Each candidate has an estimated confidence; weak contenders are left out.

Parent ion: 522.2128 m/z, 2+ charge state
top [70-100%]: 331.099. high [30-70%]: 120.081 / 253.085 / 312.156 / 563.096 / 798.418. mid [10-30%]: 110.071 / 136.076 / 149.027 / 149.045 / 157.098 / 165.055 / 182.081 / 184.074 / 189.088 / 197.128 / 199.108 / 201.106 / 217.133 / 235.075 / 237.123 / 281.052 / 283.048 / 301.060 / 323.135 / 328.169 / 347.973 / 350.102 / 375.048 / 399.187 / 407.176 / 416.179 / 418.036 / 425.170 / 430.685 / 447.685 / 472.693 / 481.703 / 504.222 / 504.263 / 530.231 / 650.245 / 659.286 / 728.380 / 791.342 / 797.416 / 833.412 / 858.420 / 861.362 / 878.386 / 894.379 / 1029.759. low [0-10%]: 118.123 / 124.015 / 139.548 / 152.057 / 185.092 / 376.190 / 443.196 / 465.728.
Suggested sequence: MPVDSFNSM[Oxidation]
ID confidence: 99%
Modified residues: oxidation on M9; Chemical formula: C43H66N10O16S2; Protein: Nuclear factor erythroid 2-related factor 3 (NFE2L3, Q9Y4A8); Stretches of unproven order: M1-V3, F6-N7
Assignments:
* 253.085 = y2
* 328.169 = b3
* 443.196 = b4
* 530.231 = b5
* 791.342 = b7
* 878.386 = b8
* 189.088 = y2-CH4SO
* 235.075 = y2-H2O
* 350.102 = y3-NH3
* 894.379 = y8-H2O
* 659.286 = b6-H2O
* 861.362 = b8-NH3
* 201.106 = a2
* 312.156 = internal PVD
* 399.187 = internal PVDS
* 120.081 = Imm-F

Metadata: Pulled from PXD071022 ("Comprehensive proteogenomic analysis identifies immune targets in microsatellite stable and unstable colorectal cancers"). The sample analysed here came from Homo sapiens. Enzyme: none (no digestion step). Instrument used: Orbitrap Ascend.